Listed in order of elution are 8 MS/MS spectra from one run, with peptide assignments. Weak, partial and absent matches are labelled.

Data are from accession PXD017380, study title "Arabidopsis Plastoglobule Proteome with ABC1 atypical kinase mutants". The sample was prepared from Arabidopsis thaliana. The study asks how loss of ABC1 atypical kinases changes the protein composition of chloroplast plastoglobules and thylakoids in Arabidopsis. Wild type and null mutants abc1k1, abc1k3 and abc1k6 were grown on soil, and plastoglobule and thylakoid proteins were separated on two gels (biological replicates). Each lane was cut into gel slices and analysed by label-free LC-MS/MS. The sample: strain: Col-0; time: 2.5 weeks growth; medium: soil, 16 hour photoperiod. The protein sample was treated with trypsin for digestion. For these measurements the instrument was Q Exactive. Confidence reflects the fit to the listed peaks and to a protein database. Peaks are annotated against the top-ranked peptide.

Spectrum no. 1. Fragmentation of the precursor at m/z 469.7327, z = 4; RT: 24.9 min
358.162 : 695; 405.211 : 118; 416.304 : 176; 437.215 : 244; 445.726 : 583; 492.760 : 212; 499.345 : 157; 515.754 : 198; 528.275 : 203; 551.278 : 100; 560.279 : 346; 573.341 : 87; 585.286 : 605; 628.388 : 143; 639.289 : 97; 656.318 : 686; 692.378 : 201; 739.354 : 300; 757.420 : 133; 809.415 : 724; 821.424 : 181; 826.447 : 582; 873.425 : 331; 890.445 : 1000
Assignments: none
Ranked matches: none found
Observed mass: 1874.902 Da

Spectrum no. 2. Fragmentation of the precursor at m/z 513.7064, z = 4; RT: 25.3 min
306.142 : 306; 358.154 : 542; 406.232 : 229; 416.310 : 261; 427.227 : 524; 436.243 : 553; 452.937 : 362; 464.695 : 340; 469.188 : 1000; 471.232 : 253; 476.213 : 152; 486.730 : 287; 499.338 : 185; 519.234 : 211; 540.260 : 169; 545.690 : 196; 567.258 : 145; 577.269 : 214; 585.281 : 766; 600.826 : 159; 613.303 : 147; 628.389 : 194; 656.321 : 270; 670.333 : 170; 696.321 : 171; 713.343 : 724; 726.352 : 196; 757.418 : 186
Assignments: none
Ranked matches: no confident match
Observed mass: 2050.796 Da

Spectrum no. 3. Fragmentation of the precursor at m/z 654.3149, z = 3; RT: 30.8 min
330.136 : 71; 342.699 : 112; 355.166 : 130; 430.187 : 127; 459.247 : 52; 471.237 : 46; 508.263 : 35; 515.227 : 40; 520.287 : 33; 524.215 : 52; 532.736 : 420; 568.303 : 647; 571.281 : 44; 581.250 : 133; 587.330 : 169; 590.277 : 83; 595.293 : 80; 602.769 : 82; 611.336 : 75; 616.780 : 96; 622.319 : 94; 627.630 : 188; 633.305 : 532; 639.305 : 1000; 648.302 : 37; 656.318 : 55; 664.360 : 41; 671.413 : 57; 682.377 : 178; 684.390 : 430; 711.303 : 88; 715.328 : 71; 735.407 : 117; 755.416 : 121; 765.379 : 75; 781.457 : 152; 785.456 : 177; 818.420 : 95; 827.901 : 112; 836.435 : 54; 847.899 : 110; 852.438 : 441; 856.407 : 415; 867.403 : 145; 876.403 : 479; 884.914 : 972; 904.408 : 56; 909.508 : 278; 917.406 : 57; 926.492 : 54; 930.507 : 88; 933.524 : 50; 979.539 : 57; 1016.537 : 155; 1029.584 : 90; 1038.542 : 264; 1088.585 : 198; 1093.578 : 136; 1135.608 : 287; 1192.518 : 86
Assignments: none
Ranked matches: not identified
Observed mass: 1959.923 Da

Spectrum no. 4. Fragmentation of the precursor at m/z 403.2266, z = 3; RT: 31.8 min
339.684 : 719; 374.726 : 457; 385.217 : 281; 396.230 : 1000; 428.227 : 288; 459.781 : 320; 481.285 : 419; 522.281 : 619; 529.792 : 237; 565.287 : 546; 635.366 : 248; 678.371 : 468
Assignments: none
Ranked matches: none found
Observed mass: 1206.658 Da

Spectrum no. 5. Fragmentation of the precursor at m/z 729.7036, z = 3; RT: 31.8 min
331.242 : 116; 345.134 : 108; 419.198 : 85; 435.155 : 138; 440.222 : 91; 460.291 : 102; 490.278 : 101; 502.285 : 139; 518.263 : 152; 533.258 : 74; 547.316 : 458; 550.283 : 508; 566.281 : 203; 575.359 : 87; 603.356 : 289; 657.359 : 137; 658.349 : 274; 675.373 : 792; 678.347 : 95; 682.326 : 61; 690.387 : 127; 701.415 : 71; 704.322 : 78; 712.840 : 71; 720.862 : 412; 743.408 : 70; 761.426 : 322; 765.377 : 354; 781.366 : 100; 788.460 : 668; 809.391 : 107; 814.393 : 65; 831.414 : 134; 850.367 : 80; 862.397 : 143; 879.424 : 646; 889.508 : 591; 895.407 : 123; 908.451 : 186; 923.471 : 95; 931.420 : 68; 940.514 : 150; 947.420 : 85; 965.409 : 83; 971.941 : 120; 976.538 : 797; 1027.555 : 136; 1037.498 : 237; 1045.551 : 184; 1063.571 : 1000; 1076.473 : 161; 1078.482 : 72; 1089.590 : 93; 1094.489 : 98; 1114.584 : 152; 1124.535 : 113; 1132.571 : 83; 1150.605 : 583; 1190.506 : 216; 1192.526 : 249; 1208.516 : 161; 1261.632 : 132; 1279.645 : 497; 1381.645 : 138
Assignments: 547.316 (y5); 675.373 (y6 +Q); 788.460 (y7 +I); 889.508 (y8 +T); 976.538 (y9 +S); 1063.571 (y10 +S); 1150.605 (y11 +S); 1279.645 (y12 +E); 603.356 (b5); 690.387 (b6 +S); 761.426 (b7 +A); 908.451 (b8 +M[Oxidation]); 1037.498 (b9 +E); 1124.535 (b10 +S); 657.359 (y6-H2O); 658.349 (y6-NH3); 1045.551 (y10-H2O); 1261.632 (y12-H2O); 743.408 (b7-H2O); 1381.645 (b13-H2O); 575.359 (a5); 435.155 (int(SAM[Oxidation]E))
Ranked matches:
1. LKDFVSAM[Oxidation]ESSSTIQSEIAK	very high, 99%
Modifications: oxidation on M8
Observed mass: 2186.089 Da
Residues whose order the peaks leave open: L1-V5, S16-K20

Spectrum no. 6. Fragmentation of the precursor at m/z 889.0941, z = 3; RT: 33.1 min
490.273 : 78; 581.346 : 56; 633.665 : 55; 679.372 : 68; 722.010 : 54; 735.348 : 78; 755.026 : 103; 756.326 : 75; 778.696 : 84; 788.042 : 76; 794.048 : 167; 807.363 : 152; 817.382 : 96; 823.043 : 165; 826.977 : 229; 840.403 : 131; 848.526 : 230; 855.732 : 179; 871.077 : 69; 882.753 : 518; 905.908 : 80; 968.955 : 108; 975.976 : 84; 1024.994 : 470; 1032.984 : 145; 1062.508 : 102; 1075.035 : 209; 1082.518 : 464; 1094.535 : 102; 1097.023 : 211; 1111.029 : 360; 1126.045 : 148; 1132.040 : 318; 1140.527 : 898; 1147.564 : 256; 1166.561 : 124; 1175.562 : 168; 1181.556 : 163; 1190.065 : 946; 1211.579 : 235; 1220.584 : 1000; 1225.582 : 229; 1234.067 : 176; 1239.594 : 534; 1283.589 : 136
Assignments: none
Ranked matches: none found
Observed mass: 2664.260 Da

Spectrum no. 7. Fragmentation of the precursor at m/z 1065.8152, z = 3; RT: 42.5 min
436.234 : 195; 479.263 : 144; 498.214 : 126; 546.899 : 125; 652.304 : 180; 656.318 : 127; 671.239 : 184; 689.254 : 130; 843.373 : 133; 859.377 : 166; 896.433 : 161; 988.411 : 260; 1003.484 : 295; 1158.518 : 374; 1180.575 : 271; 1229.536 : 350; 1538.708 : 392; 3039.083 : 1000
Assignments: 652.304 (y6); 896.433 (y8 +MI); 1180.575 (y11 +IGN); 1538.708 (y14 +NDE); 689.254 (b6); 988.411 (b9 +LAD); 1158.518 (b11 +VA); 1229.536 (b12 +A); 1003.484 (y10-CH4SO); 671.239 (b6-H2O)
Ranked matches:
1. EVEDSELADVAAVSAGNNDEIGNMIAEAM[Oxidation]SK	high, 85%
2. EVEDSELADVAAVSAGNNDEIGNM[Oxidation]IAEAMSK	very low, 5%
Modifications: oxidation on M29
Observed mass: 3194.424 Da
Residues whose order the peaks leave open: E1-E6, L7-D9, V10-A11, V13-N17, N18-E20, I21-N23, M24-I25, A26-K31

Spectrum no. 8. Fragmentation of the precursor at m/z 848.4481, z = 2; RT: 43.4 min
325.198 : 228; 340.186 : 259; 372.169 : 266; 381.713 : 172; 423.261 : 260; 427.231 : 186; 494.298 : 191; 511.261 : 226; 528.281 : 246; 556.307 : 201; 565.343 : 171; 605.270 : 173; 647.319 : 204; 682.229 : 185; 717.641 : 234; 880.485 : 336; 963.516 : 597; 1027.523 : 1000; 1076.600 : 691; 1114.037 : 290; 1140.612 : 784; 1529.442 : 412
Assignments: 423.261 (y3 +YLK); 494.298 (y4 +A); 565.343 (y5 +A); 880.485 (y8 +SDI); 1027.523 (y9 +M[Oxidation]); 1140.612 (y10 +I); 372.169 (int(ANW))
Ranked matches:
1. LAANWIM[Oxidation]SDIAAYLK	high, 90%
Modifications: oxidation on M7
Observed mass: 1694.882 Da
Residues whose order the peaks leave open: L1-W5, S8-I10, Y13-K15